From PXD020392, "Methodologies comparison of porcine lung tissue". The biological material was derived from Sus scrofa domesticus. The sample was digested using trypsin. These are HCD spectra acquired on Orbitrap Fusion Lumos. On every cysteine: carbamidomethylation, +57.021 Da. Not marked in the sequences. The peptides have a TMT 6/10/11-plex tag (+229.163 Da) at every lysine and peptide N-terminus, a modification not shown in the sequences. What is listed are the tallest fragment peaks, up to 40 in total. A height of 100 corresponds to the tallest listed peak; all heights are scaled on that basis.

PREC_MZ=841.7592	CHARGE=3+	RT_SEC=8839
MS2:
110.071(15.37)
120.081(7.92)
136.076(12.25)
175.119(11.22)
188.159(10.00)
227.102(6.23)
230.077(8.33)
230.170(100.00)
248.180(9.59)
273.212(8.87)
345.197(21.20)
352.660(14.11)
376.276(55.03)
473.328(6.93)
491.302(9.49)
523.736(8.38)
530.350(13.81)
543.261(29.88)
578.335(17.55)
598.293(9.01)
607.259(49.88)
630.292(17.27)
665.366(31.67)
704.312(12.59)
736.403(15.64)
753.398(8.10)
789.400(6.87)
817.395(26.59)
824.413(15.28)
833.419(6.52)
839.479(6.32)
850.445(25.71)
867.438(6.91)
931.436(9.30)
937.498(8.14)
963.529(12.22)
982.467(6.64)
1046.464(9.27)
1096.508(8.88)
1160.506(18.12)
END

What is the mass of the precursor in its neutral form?
2522.256 Da, found by subtracting 1.00728 from the m/z and multiplying the difference by 3.

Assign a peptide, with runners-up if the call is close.
N(deam)M(ox)DPLNDNVTSLLNASSDK (near certain)

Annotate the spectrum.
230.170 is tag ion | 376.276 is y1 | 607.259 is b3 | 665.366 is y4 | 543.261 is b3-CH4SO | 817.395 is b5 | 850.445 is y6 | 345.197 is b1 | 1160.506 is b8 | 578.335 is y3 | 736.403 is y5 | 704.312 is b4 | 963.529 is y7 | 491.302 is y2 | 931.436 is b6 | 1046.464 is b7 | 1096.508 is b8-CH4SO | 230.077 is int. ND | 753.398 is b5-CH4SO | 867.438 is b6-CH4SO | 789.400 is a5 | 982.467 is b7-CH4SO | 833.419 is y6-NH3